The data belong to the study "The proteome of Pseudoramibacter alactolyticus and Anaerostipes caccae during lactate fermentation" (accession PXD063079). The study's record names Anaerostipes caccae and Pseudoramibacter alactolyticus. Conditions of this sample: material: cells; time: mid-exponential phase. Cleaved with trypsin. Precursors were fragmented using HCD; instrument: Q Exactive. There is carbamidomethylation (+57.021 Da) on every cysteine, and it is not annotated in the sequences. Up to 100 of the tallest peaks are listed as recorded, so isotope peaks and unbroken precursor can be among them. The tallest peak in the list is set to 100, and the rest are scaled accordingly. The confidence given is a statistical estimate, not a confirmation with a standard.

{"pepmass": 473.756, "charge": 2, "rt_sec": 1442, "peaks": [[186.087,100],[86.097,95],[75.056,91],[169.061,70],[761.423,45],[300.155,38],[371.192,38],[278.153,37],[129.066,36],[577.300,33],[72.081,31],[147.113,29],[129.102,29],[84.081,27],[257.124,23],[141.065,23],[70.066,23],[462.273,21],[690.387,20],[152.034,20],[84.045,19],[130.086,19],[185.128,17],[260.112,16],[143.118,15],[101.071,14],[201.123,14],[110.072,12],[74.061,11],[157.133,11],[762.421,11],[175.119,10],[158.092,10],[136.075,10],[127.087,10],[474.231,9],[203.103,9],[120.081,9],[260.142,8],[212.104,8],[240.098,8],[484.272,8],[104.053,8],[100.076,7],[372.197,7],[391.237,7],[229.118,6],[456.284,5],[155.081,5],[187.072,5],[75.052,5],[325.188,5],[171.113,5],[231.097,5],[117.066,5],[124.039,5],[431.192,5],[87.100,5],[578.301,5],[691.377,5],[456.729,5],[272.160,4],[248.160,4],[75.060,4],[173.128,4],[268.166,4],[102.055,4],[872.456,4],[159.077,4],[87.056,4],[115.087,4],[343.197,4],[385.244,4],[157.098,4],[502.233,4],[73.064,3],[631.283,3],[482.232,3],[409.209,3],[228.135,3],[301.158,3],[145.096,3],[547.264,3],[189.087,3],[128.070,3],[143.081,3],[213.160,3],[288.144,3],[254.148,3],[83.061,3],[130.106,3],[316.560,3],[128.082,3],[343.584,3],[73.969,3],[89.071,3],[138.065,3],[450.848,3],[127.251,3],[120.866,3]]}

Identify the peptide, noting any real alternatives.
GQAIDAIMK, confident

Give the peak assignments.
84.045 → immonium Q-NH3
84.081 → immonium K-NH3
86.097 → immonium L/I
87.100 → immonium L/I M+1
101.071 → immonium Q
104.053 → immonium M
129.102 → y1-H2O
130.086 → y1-NH3
130.106 → y1-H2O M+1
147.113 → y1
157.133 → int AI-CO
158.092 → a2
159.077 → int DA-CO
169.061 → b2-NH3
185.128 → int AI
186.087 → b2
187.072 → int DA
201.123 → int ID-CO
229.118 → int ID
240.098 → b3-NH3
257.124 → b3
260.142 → y2-H2O
278.153 → y2
300.155 → int AID
301.158 → int AID M+1
371.192 → int AIDA
372.197 → int AIDA M+1
391.237 → y3
431.192 → int DAIM
462.273 → y4
577.300 → y5
578.301 → y5 M+1
690.387 → y6
761.423 → y7
762.421 → y7 M+1
872.456 → y8-NH3